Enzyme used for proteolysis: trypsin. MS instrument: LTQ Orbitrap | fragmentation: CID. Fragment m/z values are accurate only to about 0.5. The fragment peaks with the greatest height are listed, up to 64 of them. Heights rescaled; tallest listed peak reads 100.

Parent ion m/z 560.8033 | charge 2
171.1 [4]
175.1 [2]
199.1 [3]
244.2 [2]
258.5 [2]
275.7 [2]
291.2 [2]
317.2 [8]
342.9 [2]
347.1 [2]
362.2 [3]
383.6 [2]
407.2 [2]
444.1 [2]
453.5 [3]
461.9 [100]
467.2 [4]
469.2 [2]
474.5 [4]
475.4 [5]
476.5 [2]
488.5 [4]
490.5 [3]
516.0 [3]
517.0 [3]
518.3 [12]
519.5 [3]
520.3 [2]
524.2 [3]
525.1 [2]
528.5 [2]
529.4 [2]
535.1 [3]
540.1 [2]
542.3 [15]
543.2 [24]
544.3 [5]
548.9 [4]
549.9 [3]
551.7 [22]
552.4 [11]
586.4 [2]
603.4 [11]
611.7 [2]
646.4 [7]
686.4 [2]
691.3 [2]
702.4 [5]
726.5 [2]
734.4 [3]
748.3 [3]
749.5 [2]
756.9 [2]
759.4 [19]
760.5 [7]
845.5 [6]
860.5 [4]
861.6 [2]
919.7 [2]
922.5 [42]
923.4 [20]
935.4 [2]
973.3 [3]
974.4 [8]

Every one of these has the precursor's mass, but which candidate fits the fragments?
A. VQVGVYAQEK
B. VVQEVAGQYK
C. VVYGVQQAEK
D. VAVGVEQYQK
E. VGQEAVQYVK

Choice C (VVYGVQQAEK). The counts of b and y ions that match are 5 for A, 4 for B, 14 for C, 3 for D and 1 for E.

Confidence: 99%
Explained peaks: 171.1: a2, 199.1: b2, 362.2: b3, 461.9: y8^2, 475.4: y4, 476.5: y4 iso1, 518.3: b5, 551.7: p-H2O^2, 603.4: y5, 646.4: b6, 702.4: y6, 759.4: y7, 760.5: y7 iso1, 845.5: b8, 922.5: y8, 923.4: y8 iso1, 974.4: b9